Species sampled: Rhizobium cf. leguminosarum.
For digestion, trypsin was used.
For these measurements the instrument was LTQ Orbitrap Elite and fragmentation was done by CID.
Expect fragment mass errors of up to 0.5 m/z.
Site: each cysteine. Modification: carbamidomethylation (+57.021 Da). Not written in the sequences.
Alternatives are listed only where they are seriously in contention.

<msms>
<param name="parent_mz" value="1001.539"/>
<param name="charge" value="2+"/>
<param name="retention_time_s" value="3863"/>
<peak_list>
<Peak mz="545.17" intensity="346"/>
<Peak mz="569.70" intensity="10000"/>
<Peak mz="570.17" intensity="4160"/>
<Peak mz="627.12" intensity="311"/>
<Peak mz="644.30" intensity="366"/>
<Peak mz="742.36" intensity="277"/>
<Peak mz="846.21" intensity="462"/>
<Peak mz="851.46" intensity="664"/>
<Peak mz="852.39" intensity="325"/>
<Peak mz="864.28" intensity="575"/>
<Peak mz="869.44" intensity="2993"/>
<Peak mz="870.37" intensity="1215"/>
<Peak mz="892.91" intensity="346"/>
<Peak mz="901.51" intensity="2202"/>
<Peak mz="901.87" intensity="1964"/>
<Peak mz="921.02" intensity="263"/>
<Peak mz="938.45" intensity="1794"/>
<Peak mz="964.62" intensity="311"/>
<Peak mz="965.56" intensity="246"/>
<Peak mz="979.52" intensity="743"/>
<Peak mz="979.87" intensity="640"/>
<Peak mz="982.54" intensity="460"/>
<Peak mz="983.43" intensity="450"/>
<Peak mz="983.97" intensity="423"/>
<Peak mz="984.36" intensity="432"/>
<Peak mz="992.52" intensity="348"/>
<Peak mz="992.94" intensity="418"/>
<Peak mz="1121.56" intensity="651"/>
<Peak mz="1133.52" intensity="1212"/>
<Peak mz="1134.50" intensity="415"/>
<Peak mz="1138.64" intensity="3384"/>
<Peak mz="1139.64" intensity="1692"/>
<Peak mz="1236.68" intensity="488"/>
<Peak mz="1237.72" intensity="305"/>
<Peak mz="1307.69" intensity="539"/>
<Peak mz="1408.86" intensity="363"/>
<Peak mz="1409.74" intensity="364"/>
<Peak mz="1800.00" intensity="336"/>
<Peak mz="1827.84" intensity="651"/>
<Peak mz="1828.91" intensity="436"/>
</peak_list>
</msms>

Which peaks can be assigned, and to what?
- 545.17: y5
- 644.30: y6 +V
- 869.44: y8 +PQ
- 1138.64: y10 +IR
- 569.70: y10++
- 901.51: y16++
- 864.28: b8
- 1133.52: b10 +IR
- 1827.84: b17
- 851.46: y8-H2O
- 1121.56: y10-NH3
- 1236.68: y11-NH3
- 1307.69: y12-NH3
- 1408.86: y13-NH3
- 846.21: b8-H2O
- 992.52: parent-H2O++
- 870.37: y8 isotope
- 1134.50: b10 isotope
- 1139.64: y10 isotope
- 1237.72: y11-NH3 isotope
- 1409.74: y13-NH3 isotope
- 1828.91: b17 isotope

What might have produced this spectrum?
AETFQTADIRPQVSGLIR 99%

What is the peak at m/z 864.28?
m/z 864.28 is assigned as b8, that is, the first 8 residues (AETFQTAD), charge 1+.